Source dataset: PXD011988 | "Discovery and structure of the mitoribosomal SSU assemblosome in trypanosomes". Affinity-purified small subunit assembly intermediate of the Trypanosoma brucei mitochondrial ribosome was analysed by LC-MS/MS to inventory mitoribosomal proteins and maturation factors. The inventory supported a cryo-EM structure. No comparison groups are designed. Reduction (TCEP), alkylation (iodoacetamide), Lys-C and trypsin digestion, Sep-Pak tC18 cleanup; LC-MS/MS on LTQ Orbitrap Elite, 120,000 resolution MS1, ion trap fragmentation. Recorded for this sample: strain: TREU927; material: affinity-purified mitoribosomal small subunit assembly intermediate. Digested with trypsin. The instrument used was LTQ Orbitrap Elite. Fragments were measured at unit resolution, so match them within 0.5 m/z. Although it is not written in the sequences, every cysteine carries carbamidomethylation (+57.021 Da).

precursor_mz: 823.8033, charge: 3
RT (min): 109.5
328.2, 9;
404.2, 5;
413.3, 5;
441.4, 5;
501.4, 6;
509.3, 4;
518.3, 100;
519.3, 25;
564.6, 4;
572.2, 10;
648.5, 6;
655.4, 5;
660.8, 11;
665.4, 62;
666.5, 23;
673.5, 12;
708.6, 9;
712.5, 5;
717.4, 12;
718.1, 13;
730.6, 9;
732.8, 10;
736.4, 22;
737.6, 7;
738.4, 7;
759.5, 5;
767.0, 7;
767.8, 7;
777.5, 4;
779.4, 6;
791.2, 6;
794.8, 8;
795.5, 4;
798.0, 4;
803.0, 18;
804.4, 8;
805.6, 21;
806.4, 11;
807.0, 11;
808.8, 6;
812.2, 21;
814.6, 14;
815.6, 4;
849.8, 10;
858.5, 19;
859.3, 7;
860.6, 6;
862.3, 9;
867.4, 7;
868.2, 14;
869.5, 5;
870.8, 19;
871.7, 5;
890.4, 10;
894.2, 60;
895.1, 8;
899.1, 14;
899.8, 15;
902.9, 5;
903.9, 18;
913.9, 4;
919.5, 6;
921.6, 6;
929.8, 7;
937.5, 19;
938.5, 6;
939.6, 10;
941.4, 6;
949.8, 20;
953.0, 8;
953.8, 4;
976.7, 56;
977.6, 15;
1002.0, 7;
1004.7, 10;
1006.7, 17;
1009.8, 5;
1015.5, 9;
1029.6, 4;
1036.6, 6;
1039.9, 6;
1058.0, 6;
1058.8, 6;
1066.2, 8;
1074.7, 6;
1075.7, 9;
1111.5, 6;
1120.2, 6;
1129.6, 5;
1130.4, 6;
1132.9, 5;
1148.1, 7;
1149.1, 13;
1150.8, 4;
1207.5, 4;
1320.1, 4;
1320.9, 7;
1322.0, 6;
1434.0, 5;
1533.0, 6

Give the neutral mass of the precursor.
Mass (neutral) 2468.388 Da, computed as (m/z − 1.00728) × 3.

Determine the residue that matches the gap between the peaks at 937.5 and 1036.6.
A difference of 99.1 is observed; it matches valine (V), residue mass 99.1.

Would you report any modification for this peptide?
Modifications to report: none.

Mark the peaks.
518.3 is y4 | 665.4 is y5 | 894.2 is b18-H2O++ | 976.7 is b19++ | 519.3 is y4 13C | 666.5 is y5 13C | 736.4 is y6 | 949.8 is y18++ | 870.8 is y16++ | 937.5 is y8 | 858.5 is b17-H2O++ | 899.1 is y17++ | 673.5 is b6 | 717.4 is b14++ | 660.8 is b13++ | 572.2 is b5 | 328.2 is b3 | 1015.5 is y19++ | 708.6 is b14-H2O++ | 767.0 is b15++ | 737.6 is y6 13C | 919.5 is y8-H2O | 938.5 is y8 13C | 1036.6 is y9 | 1533.0 is b15 | 404.2 is y3-NH3 | 655.4 is b6-H2O | 1434.0 is b14 | 413.3 is a4 | 441.4 is b4 | 712.5 is b7-H2O

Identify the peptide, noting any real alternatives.
LVDIMTGPPGLLLIVNSAFPFVR
Est. probability: 99%

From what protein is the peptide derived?
SAM-dependent MTase RsmB/NOP-type domain-containing protein (Tb11.01.8230, Q381D3), residues 169 to 191.